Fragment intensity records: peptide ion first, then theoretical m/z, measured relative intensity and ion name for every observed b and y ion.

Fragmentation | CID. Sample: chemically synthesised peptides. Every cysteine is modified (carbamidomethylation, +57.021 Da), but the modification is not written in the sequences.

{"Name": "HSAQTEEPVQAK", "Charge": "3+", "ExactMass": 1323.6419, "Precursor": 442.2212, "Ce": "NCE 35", "mz": [147.113,148.571,212.601,218.150,223.142,225.098,263.124,271.668,296.135,327.646,336.190,346.208,392.167,400.711,424.194,490.228,525.242,542.330,554.257,589.775,594.299,654.284,671.372,783.327,800.415,901.463], "rel": [1.7,0.2,4.7,7.3,0.5,1.9,5.6,70.4,1.8,37.8,13.3,7.9,71.7,6.0,34.3,6.6,10.9,100.0,22.5,8.9,1.1,22.6,55.5,21.4,4.0,1.3], "ann": ["y1+","b3++","b4++","y2+","y4++","b2+","b5++","y5++","b3+","b6++","y6++","y3+","b7++","y7++","b4+","b9++","b5+","y5+","b10++","b11++","y11++","b6+","y6+","b7+","y7+","y8+"]}

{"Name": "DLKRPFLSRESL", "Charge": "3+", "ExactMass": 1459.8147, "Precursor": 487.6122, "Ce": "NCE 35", "mz": [179.110,219.134,229.118,257.161,296.158,305.687,348.177,352.701,357.213,379.221,426.235,435.763,474.761,479.279,504.278,513.314,552.812,557.330,591.310,616.859,621.851,665.367,673.401,704.394,757.436,851.462,870.520,948.515,957.552], "rel": [0.1,0.6,4.3,1.2,0.3,0.3,0.5,0.9,2.0,1.6,0.5,2.7,5.8,4.7,1.1,1.9,38.0,1.4,18.8,100.0,1.6,3.7,6.6,5.8,0.5,0.7,0.2,2.6,0.1], "ann": ["b3++","y2+","b2+","b4++","y5++","b5++","y3+","y6++","b3+","b6++","y7++","b7++","y8++","b8++","y4+","b4+","y9++","b9++","y5+","y10++","b10++","b11++","y11++","y6+","b6+","y7+","b7+","y8+","b8+"]}

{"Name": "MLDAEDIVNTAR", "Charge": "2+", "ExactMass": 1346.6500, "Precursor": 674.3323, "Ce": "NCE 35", "mz": [245.132,246.156,347.204,360.159,394.717,431.196,459.238,461.247,552.270,560.238,560.315,608.812,788.349,788.426,887.418,917.469,988.506,1001.461,1102.509,1103.533,1173.546,1216.617], "rel": [12.4,8.5,15.5,23.1,0.4,16.0,1.2,74.7,5.7,100.0,100.0,5.8,95.8,95.8,39.5,44.4,29.1,8.3,9.8,70.1,7.2,2.9], "ann": ["b2+","y2+","y3+","b3+","y7++","b4+","y8++","y4+","y10++","b5+","y5+","y11++","b7+","y7+","b8+","y8+","y9+","b9+","b10+","y10+","b11+","y11+"]}